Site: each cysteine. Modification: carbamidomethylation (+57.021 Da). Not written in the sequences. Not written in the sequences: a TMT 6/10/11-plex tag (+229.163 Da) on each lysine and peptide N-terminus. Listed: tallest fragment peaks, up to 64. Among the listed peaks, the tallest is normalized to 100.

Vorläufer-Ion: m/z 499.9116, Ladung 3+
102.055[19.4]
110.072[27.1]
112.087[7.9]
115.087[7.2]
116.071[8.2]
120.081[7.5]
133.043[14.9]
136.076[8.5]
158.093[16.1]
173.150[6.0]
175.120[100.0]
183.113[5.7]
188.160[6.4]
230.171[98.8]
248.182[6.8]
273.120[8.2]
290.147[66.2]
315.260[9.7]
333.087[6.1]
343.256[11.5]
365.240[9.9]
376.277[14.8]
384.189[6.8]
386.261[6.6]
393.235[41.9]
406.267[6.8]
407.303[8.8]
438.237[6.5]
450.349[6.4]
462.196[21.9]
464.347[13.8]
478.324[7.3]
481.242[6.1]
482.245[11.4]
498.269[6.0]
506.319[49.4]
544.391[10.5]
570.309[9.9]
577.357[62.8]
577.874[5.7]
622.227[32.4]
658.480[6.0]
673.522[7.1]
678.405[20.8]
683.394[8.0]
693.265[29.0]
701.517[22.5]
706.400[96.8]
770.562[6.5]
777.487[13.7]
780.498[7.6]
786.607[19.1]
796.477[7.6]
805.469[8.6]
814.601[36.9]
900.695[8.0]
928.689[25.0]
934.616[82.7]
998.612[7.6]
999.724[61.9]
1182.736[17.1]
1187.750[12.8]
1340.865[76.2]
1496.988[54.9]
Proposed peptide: YLAEVACGDDR
Confidence in the match: 0.99
Mods: only the fixed ones; Chemical formula: C60[13C]4H101N16[15N]O22S; Calculated mass: 1496.7132 Da; Precursor error: -0.2 ppm; Share of listed intensity explained: 51%; Bonds covered: 9 of 10; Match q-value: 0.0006; Source protein: 14-3-3 protein theta (YWHAQ, P27348)
Ion assignments: 102.055: E immonium | 112.087: R-NH3 immonium | 133.043: C(cam) immonium | 136.076: Y immonium | 158.093: y1-NH3 | 175.120: y1 | 230.171: cleaved tag | 273.120: y2-NH3 | 290.147: y2 | 333.087: internal CGD | 365.240: a1 | 393.235: b1 | 462.196: y4 | 478.324: a2 | 506.319: b2 | 577.357: b3 | 622.227: y5 | 678.405: a4 | 693.265: y6 | 706.400: b4 | 805.469: b5

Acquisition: Derived from Homo sapiens. Enzyme used for proteolysis: trypsin. The instrument in this experiment was Q Exactive HF-X. Fragment m/z values are singly charged equivalents where a charge could be assigned, and as recorded otherwise.